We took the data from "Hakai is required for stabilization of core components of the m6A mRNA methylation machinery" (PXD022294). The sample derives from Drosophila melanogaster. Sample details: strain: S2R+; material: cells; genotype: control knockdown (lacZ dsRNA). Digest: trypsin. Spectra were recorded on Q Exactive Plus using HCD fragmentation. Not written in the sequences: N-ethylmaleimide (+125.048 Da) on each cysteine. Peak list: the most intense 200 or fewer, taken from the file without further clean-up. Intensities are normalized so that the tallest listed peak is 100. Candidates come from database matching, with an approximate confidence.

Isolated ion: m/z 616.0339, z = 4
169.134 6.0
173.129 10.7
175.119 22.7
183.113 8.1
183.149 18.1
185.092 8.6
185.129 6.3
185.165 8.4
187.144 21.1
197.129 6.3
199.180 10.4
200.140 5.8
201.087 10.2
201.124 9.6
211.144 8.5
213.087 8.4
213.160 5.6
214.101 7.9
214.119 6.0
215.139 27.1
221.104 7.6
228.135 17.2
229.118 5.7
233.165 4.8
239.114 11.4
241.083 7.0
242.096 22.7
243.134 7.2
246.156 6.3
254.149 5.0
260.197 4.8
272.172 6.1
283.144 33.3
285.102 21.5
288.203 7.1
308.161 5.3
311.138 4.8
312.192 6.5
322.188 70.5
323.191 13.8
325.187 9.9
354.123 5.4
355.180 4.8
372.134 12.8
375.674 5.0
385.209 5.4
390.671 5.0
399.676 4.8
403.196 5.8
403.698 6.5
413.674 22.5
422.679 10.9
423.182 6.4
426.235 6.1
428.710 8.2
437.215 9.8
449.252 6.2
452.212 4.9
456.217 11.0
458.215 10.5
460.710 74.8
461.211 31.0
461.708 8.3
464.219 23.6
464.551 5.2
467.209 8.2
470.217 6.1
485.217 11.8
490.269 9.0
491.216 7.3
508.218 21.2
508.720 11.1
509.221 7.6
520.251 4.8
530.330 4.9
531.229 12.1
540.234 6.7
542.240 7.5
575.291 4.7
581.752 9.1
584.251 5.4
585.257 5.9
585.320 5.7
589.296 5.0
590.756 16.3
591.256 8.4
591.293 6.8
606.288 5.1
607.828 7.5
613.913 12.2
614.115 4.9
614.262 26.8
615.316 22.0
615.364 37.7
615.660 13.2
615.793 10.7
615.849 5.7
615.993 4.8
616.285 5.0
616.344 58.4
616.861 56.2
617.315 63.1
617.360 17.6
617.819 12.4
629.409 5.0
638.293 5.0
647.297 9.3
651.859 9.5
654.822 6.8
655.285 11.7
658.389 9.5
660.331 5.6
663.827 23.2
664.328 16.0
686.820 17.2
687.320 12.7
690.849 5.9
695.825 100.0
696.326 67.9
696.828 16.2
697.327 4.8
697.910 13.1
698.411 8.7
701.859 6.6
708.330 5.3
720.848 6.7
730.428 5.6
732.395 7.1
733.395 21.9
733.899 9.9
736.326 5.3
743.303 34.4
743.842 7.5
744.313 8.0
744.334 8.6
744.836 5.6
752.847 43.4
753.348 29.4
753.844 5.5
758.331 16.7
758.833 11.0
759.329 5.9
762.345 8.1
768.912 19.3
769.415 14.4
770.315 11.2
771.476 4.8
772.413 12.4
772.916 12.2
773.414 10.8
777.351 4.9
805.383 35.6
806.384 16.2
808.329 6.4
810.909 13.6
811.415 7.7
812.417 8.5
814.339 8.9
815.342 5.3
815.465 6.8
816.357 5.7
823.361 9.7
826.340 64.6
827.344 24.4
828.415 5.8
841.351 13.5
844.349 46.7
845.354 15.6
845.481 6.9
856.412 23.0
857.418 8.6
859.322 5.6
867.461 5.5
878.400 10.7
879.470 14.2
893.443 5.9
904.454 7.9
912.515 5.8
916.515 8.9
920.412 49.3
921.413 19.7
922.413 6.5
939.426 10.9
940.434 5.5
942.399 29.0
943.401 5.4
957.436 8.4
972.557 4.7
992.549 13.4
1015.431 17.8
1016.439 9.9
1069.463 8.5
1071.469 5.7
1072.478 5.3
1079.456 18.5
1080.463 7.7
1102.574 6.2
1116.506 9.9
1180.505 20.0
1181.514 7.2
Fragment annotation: SL-CO internal 173.129, y1 175.119, SL-H2O internal 183.113, PI-CO internal 183.149, TL-CO internal 187.144, TL-H2O internal 197.129, LN-CO internal 200.140, SL internal 201.124, PI internal 211.144, TL internal 215.139, b2-CH4SO 221.104, LN internal 228.135, TH internal 239.114, LE internal 243.134, b2 285.102, PIT internal 312.192, y2 322.188, y2 13C 323.191, LNP internal 325.187, b3-H2O 354.123, b3 372.134, b7-H2O++ 413.674, b7++ 422.679, b7++ 13C 423.182, TLNP internal 426.235, y3 437.215, PITH internal 449.252, y12+++ 464.219, y12+++ 13C 464.551, b4-H2O 467.209, b8-H2O++ 470.217, b4 485.217, y4-CH4SO 520.251, y9-H2O++ 531.229, y9++ 540.234, y10-H2O++ 581.752, y4 584.251, y10++ 590.756, y10++ 13C 591.256, y5-CH4SO 591.293, b5 614.262, y11-H2O++ 638.293, y11++ 647.297, y5 655.285, y12-CH4SO++ 663.827, y12-CH4SO++ 13C 664.328, y12-H2O++ 686.820, y12-H2O++ 13C 687.320, y12++ 695.825, y12++ 13C 696.326, y12++ 13C2 696.828, y12++ 13C3 697.327, y13-CH4SO++ 720.848, b6 743.303, y13-H2O++ 743.842, y13-NH3++ 744.334, y13-NH3++ 13C 744.836, y13++ 752.847, y13++ 13C 753.348, y13++ 13C2 753.844, y6 770.315, y7-CH4SO 777.351, a7 816.357, b7-H2O 826.340, b7-H2O 13C 827.344, y7 841.351, b7 844.349, b7 13C 845.354, y8-CH4SO 878.400, y8 942.399, y8 13C 943.401, b8 957.436, b9 1071.469, b9 13C 1072.478, y9 1079.456, y9 13C 1080.463, y10-CH4SO 1116.506, y10 1180.505, y10 13C 1181.514
Shortlist:
1. M(+15.99)HSLEETLNPITHTADAM(+15.99)DFR - 99%
Modified residues: oxidation on M1 and oxidation on M18; Chemical formula: C103H161N29O37S2; Theoretical neutral mass: 2460.1050 Da; Matched intensity: 47%; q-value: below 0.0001; Source protein: Nuclear pore complex protein Nup98-Nup96 (Nup98-96, Q9VCH5); Species: Drosophila melanogaster; Measured neutral mass: 2460.106 Da